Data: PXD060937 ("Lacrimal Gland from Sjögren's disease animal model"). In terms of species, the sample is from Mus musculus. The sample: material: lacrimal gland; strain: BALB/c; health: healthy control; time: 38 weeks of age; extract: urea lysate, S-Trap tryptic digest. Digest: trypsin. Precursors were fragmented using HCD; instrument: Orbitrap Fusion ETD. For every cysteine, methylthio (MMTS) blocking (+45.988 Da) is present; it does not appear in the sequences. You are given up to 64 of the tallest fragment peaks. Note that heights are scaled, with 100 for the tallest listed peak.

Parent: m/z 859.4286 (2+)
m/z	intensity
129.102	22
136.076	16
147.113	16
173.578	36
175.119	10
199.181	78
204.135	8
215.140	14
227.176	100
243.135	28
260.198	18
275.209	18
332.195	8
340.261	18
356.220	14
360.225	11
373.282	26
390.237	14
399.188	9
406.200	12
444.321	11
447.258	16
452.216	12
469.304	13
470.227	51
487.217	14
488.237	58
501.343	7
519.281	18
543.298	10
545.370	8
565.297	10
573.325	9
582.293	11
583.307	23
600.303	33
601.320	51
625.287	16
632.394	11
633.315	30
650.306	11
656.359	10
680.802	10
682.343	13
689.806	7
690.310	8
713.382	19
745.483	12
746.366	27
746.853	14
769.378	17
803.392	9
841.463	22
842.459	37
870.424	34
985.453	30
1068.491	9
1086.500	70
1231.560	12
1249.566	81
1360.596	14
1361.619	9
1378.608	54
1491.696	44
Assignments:
- y1 +K, 147.113
- y2 +K, 275.209
- y3 +D, 390.237
- y4 +E, 519.281
- y5 +Y, 682.343
- y6 +S, 769.378
- y7 +T, 870.424
- y8 +D, 985.453
- y9 +T, 1086.500
- y10 +Y, 1249.566
- y10^2+, 625.287
- y11 +E, 1378.608
- y11^2+, 689.806
- y12 +L, 1491.696
- b2 +LL, 227.176
- b3 +L, 340.261
- b4 +E, 469.304
- y1-18, 129.102
- y9-18, 1068.491
- y10-18, 1231.560
- y11-18, 1360.596
- y11-18^2+, 680.802
- a2, 199.181
- int. LE-28, 215.140
- int. LE, 243.135
- int. LLE, 356.220
- int. LEY, 406.200
- imm(Y), 136.076
- y11^2+ 13C, 690.310
Top candidate: LLLEYTDTSYEDKK
Match confidence: 0.99
Molecular formula: C77H120N16O28
Precursor error: -1.8 ppm
Share of listed intensity explained: 55%
Cleavages seen: 12 of 13
Neutral mass: 1716.843 Da
Order taken from the database: none